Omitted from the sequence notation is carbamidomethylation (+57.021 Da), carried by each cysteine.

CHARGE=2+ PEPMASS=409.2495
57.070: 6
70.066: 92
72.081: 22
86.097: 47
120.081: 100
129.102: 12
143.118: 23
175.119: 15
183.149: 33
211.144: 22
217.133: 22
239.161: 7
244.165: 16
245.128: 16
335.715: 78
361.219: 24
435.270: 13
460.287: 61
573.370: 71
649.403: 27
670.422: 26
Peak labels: 70.066 -> Imm-P | 72.081 -> Imm-V | 86.097 -> Imm-L/I | 120.081 -> Imm-F | 175.119 -> y1 | 183.149 -> PL-CO internal | 211.144 -> PL internal | 217.133 -> a2 | 245.128 -> b2 | 335.715 -> y6++ | 361.219 -> y3 | 460.287 -> y4 | 573.370 -> y5 | 670.422 -> y6
Proposed peptide: FPLVSVR
Match probability: 99%
Modified residues: none; Elemental formula: C39H64N10O9; Theoretical neutral mass: 816.4858 Da; Cleavages seen: 5 of 6; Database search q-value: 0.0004; Organism: Homo sapiens; Observed mass: 816.484 Da; Residues the ladder does not order: S5-V6

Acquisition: The sample was obtained from Homo sapiens. Recorded for this sample: strain: MiaPaCa-2; material: cell lysate immunoprecipitate; treatment: control (complete DMEM); time: 24 h; extract: anti-GFP immunoprecipitation (GFP-Trap). The proteins had been digested by trypsin. These are HCD spectra acquired on Q Exactive Plus.